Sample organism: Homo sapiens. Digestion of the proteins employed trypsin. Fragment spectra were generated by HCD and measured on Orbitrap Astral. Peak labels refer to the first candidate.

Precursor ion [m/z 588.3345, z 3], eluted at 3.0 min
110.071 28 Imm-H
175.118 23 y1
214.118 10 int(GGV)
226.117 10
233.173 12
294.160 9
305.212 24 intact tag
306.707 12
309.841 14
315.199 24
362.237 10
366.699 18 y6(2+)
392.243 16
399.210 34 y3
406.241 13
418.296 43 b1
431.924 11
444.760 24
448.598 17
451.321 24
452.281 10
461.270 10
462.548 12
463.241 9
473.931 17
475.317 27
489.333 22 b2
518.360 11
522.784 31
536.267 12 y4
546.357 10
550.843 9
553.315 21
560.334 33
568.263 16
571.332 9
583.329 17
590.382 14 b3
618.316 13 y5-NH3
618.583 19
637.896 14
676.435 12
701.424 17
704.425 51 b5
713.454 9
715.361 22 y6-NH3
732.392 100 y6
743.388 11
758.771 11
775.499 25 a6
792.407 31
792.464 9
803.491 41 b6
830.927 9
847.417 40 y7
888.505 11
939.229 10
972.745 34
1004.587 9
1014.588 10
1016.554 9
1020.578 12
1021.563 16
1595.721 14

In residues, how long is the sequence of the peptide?
14 amino acid residues.

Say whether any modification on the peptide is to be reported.
Yes. To report: a TMTpro tag on the N-terminus.

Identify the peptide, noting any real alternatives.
{"(+304.21)-IATGGVIDPVHSHR": "secure"}

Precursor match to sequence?
The error is +0.3 ppm relative to the theoretical m/z of 588.3343.